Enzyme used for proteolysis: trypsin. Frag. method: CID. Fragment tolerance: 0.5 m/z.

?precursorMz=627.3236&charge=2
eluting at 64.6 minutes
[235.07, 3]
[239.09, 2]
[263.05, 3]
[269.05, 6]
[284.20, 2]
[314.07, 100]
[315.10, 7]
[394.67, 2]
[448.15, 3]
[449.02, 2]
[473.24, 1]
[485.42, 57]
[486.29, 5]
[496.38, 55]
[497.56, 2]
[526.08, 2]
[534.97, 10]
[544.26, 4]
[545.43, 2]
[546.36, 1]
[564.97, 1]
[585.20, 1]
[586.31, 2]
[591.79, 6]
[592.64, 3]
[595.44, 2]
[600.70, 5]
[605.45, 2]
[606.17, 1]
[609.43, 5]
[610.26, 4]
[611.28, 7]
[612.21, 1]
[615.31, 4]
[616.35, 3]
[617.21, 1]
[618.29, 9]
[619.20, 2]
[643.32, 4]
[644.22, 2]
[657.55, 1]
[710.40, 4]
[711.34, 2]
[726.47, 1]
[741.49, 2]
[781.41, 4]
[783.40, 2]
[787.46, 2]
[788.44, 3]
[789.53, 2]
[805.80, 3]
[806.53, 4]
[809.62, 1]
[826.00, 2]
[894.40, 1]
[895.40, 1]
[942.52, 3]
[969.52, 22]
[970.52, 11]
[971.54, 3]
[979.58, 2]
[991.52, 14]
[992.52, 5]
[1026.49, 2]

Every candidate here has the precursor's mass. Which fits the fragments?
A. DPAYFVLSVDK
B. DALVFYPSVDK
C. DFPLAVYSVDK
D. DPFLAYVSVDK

Answer: C
Count of matched b and y ions: 6 for A, 5 for B, 12 for C and 8 for D.

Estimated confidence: 0.99
Annotation:
  235.07 a2
  263.05 b2
  448.15 y4
  496.38 y9^2+
  544.26 b5
  611.28 y5
  612.21 y5 isotope
  615.31 a6
  618.29 precursor-H2O^2+
  643.32 b6
  644.22 b6 isotope
  710.40 y6
  711.34 y6 isotope
  781.41 y7
  788.44 b7-H2O
  789.53 b7-H2O isotope
  806.53 b7
  991.52 y9
  992.52 b9